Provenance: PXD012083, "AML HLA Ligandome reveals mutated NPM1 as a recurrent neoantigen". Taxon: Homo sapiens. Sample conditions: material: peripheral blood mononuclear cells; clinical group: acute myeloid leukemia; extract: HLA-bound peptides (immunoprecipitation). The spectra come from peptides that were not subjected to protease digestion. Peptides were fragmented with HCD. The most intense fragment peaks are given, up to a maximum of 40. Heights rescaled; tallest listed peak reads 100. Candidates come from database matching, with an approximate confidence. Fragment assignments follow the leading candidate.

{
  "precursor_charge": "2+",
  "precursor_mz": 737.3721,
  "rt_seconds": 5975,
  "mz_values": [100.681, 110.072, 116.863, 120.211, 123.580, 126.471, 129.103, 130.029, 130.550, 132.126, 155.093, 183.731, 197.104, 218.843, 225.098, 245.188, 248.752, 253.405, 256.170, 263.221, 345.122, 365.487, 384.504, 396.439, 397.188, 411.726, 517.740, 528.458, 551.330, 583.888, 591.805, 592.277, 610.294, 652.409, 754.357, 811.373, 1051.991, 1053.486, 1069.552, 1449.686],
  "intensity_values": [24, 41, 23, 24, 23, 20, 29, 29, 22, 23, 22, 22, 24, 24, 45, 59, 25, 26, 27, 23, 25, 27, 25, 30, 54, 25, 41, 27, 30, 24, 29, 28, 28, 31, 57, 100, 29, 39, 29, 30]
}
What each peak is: imm(H) (110.072), a2 (197.104), b2 (225.098), y2 (245.188), b10-18^2 (397.188), b7-18 (592.277), b7 (610.294), b9 (754.357), b10 (811.373)
Potential peptides:
- HSLGGGTGSGM(ox)GTLLI	45%
- HSLGGGTGSGM(ox)GTLLL	45%
The sequence fits with Ile and with Leu.
Observed mass: 1472.730 Da